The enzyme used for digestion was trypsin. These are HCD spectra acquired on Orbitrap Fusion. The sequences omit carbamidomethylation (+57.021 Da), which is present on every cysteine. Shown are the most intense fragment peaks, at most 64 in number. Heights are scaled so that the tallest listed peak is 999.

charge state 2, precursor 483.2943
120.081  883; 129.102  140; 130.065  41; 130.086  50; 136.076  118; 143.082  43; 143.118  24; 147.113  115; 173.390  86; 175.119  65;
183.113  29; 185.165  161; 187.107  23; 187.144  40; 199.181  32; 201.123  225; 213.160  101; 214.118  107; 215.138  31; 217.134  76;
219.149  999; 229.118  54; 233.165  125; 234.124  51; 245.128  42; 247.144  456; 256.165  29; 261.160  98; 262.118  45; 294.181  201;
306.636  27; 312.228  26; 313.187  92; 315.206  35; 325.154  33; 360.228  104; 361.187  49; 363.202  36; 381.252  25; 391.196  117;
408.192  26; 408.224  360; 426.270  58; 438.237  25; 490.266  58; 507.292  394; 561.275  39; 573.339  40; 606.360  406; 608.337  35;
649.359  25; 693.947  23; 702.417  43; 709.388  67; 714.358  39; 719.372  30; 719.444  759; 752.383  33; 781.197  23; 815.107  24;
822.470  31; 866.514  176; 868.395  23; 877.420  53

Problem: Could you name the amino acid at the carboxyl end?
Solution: K, that is, lysine.

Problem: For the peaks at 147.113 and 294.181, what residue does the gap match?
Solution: Delta = 147.068; match: phenylalanine (F) (residue mass 147.068).

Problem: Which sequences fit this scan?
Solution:
1. VFLVVNFK | 99%

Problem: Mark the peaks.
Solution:
a2 219.15
imm(F) 120.08
y6 719.44
b2 247.14
y5 606.36
y4 507.29
y3 408.22
y2 294.18
y7 866.51
internal-LV-CO 185.17
y1-H2O 129.10
internal-FL-CO 233.17
y3-NH3 391.20
y1 147.11
internal-VN 214.12
b3 360.23
internal-LV 213.16
internal-FL 261.16
internal-VVN 313.19
internal-LVVN 426.27
y4-NH3 490.27
internal-NF-CO 234.12
y1-NH3 130.09
internal-VNF 361.19
internal-NF 262.12
y6-NH3 702.42
internal-LVV 312.23

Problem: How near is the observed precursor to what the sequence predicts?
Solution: m/z calculated: 483.2946. Resulting error: -0.6 ppm.